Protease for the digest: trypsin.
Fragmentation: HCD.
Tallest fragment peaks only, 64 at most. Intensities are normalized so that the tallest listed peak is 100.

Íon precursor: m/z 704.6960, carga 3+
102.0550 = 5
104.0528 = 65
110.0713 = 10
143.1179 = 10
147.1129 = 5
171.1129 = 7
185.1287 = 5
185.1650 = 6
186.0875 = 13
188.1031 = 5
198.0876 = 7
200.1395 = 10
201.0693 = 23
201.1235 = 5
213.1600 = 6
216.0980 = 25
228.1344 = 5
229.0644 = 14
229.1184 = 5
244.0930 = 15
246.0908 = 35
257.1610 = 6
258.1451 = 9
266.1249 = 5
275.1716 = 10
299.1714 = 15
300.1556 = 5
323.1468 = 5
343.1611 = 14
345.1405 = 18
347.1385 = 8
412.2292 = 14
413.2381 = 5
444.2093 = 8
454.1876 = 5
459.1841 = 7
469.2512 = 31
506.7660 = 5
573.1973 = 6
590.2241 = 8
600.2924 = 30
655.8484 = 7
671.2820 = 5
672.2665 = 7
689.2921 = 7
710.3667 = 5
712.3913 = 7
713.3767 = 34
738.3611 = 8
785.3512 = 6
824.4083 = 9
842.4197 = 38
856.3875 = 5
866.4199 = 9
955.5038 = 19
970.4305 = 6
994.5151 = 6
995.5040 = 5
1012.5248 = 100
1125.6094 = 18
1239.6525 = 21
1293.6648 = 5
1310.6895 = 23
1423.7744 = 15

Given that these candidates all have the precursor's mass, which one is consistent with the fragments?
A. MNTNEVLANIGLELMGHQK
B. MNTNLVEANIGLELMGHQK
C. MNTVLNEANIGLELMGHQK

Selected: A, MNTNEVLANIGLELMGHQK. Matched b and y ions stand at 20 for A, 16 for B and 16 for C.

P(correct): 90%
Fragment ions:
| m/z | ion |
|---|---|
| 102.0550 | Imm-E |
| 104.0528 | Imm-M |
| 110.0713 | Imm-H |
| 143.1179 | int IG-CO |
| 147.1129 | y1 |
| 171.1129 | int IG |
| 185.1287 | int LA |
| 185.1650 | int VL-CO |
| 186.0875 | int AN |
| 188.1031 | int NT-CO |
| 198.0876 | int NT-H2O |
| 200.1395 | int NI-CO |
| 201.1235 | int EV-CO |
| 213.1600 | int VL |
| 216.0980 | int NT |
| 228.1344 | int NI |
| 229.0644 | b2-NH3 |
| 229.1184 | int EV |
| 244.0930 | int NE |
| 246.0908 | b2 |
| 257.1610 | y2-H2O |
| 258.1451 | y2-NH3 |
| 266.1249 | int HQ |
| 275.1716 | y2 |
| 299.1714 | int LAN |
| 300.1556 | int GLE |
| 323.1468 | int GHQ |
| 343.1611 | int NEV |
| 345.1405 | int TNE |
| 347.1385 | b3 |
| 412.2292 | y3 |
| 413.2381 | int EVLA |
| 444.2093 | int TNEV |
| 454.1876 | int MGHQ |
| 459.1841 | int NTNE |
| 469.2512 | y4 |
| 506.7660 | y9++ |
| 573.1973 | b5-NH3 |
| 590.2241 | b5 |
| 600.2924 | y5 |
| 655.8484 | y12++ |
| 671.2820 | b6-H2O |
| 672.2665 | b6-NH3 |
| 689.2921 | b6 |
| 712.3913 | y13++ |
| 713.3767 | y6 |
| 785.3512 | b7-NH3 |
| 824.4083 | y7-H2O |
| 842.4197 | y7 |
| 856.3875 | b8-NH3 |
| 955.5038 | y8 |
| 970.4305 | b9-NH3 |
| 994.5151 | y9-H2O |
| 995.5040 | y9-NH3 |
| 1012.5248 | y9 |
| 1125.6094 | y10 |
| 1239.6525 | y11 |
| 1293.6648 | y12-NH3 |
| 1310.6895 | y12 |
| 1423.7744 | y13 |